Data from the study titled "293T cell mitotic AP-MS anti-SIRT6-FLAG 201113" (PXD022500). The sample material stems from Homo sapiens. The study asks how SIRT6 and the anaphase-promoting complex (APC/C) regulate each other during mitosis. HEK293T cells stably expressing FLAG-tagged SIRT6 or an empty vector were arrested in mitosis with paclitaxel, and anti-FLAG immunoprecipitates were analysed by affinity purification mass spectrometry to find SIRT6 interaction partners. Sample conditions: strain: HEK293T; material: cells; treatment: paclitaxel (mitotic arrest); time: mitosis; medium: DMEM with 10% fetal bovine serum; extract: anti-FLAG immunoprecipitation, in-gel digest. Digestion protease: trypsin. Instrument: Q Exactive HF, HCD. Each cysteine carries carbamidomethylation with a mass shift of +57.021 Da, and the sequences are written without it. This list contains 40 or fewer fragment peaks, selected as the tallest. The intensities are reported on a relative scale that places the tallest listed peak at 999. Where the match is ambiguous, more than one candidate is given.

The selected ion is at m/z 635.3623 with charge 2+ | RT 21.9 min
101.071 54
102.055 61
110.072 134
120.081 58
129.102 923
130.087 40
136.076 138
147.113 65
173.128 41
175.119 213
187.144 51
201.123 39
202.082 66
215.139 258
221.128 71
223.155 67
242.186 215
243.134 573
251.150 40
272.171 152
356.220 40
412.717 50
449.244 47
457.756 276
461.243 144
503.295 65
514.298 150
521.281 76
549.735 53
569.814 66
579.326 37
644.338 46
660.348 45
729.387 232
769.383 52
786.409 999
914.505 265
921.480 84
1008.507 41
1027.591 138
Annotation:
175.119: y1
503.295: y4
729.387: y6
786.409: y7
914.505: y8
457.756: y8^2+
1027.591: y9
514.298: y9^2+
243.134: b2
356.220: b3
769.383: y7-NH3
449.244: y8-NH3^2+
569.814: y10-H2O^2+
215.139: a2
242.186: internal LK
102.055: imm. E
Likeliest peptide: IELKGPENTLR
Certainty: 99%
Modifications: none; Calculated mass: 1268.7089 Da; Precursor error: +0.9 ppm; Matched intensity: 59%; Bonds covered: 6 of 10; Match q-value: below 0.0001; Protein match: E3 ubiquitin-protein ligase MYCBP2 (MYCBP2, O75592); Protein's organism: Homo sapiens; Measured neutral mass: 1268.710 Da; Stretches of unproven order: I1-E2, P6-E7, N8-L10